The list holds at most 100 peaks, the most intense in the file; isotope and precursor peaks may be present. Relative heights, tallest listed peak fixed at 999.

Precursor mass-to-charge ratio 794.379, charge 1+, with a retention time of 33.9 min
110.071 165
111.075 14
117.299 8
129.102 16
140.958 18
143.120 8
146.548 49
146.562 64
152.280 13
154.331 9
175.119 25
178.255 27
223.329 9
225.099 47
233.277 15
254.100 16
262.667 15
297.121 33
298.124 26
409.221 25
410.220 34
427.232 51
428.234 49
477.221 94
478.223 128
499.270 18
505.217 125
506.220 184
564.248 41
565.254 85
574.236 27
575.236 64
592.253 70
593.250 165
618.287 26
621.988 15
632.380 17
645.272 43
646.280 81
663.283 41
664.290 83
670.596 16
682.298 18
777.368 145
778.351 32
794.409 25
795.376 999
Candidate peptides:
1) [Gln->pyro-Glu]-QQGAHSAL: very strong
Theoretical neutral mass: 793.3719 Da; Explained intensity: 25%; Bonds covered: 5 of 7; Source protein: Matrin-3 (MATR3, P43243); Position in protein: 66-73; Precursor neutral mass: 793.372 Da; Order not shown by the fragments: Q1-G3
Peaks accounted for:
427.232: y4
297.121: b3
505.217: b5
592.253: b6
663.283: b7
409.221: y4-H2O
574.236: b6-H2O
645.272: b7-H2O
477.221: a5
777.368: precursor-NH3
110.071: imm H
111.075: imm H 13C

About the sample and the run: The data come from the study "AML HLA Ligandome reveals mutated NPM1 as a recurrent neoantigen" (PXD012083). The sample was obtained from Homo sapiens. The sample: clinical group: acute myeloid leukemia; extract: HLA-bound peptides (immunoprecipitation). Digestion protocol: none (no protease). Ion dissociation was performed by HCD.